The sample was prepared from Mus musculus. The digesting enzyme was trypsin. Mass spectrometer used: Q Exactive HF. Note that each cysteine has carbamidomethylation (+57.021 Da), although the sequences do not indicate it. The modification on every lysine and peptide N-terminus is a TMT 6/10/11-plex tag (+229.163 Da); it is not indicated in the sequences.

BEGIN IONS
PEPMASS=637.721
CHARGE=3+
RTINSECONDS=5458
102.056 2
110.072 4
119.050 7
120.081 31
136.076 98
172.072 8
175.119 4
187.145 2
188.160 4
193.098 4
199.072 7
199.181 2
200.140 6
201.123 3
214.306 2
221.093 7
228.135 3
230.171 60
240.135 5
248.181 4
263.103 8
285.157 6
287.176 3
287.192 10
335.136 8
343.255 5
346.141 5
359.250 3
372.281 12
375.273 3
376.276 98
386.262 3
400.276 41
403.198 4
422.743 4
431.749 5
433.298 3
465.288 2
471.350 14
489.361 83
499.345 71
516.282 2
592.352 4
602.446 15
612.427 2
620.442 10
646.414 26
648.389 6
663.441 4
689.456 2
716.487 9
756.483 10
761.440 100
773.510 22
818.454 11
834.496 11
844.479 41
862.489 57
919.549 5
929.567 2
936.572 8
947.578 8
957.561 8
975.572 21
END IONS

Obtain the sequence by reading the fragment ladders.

The precursor sits at m/z 637.721 with charge 3+, so the neutral mass is 1910.141 Da.

The y ladder begins at 19.018 (water plus a proton) and is read from the C-terminus:
y1 376.276: +357.258 = K(+229.16)
y2 489.361: +113.085 = L/I
y3 602.446: +113.085 = L/I
y4 716.487: +114.041 = N
y5 773.510: +57.023 = G
y6 936.572: +163.062 = Y
Mass difference, last y ion to MH+: 974.58 = a gap (residues unknown)

b series, read from the N-terminus, beginning at a proton (1.007):
b1 287.192: +286.185 = G with the terminal +229.16
b2 400.276: +113.084 = L/I
b3 499.345: +99.069 = V
b4 646.414: +147.069 = F
b5 761.440: +115.026 = D
b6 862.489: +101.049 = T
b7 975.572: +113.083 = L/I

The matched peptide is GLVFDTLYGNLLK, calculated mass 1910.128 Da. The mass differences alone cannot distinguish L from I.

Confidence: 99%
Peak identities: {"120.08": "imm F", "136.08": "imm Y", "172.07": "internal GN", "193.10": "internal YG-28", "200.14": "internal NL-28", "221.09": "internal YG", "228.14": "internal NL", "230.17": "cleaved tag", "263.10": "internal FD", "285.16": "internal GNL", "287.19": "b1", "335.14": "internal YGN", "359.25": "y1-17", "372.28": "a2", "376.28": "y1", "400.28": "b2", "471.35": "a3", "489.36": "y2", "499.35": "b3", "602.45": "y3", "646.41": "b4", "716.49": "y4", "756.48": "y5-17", "761.44": "b5", "773.51": "y5", "834.50": "a6", "844.48": "b6-18", "862.49": "b6", "919.55": "y6-17", "936.57": "y6", "947.58": "a7", "957.56": "b7-18", "975.57": "b7"}